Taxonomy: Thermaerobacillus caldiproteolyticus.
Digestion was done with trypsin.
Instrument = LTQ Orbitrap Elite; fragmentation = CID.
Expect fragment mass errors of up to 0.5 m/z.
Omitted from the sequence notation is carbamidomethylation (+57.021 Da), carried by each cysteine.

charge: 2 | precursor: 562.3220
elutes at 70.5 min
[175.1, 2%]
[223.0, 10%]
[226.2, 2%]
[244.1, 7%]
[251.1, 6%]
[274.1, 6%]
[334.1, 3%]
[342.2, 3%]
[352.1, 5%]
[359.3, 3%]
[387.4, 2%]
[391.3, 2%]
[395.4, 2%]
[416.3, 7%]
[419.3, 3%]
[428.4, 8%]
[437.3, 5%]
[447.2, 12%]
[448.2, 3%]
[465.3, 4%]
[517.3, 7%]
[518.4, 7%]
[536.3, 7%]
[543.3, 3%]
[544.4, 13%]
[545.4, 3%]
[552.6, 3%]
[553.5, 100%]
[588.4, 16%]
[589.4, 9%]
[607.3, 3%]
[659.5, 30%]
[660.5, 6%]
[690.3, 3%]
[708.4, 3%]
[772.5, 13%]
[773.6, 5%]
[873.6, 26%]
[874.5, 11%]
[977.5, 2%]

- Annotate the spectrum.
  a2 223.0
b2 251.1
b3-H2O 334.1
y3-NH3 342.2
b3 352.1
y3 359.3
y4 416.3
y9-H2O²⁺ 428.4
b4-H2O 447.2
b4 465.3
y5 517.3
b5 536.3
prec-H2O²⁺ 553.5
y6 588.4
b6 607.3
y7 659.5
y7 iso1 660.5
b7-H2O 690.3
b7 708.4
y8 772.5
y8 iso1 773.6
y9 873.6
y9 iso1 874.5
b10 977.5

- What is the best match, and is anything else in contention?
  SYTIAATGLVK
Conf.: confident, 99%
Close rivals: none

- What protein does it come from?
  DUF4397 domain-containing protein (HNR31_003279, A0A7W0C0X8), residues 231 to 241.

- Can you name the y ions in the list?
  y3, y4, y5, y6, y7, y8 and y9.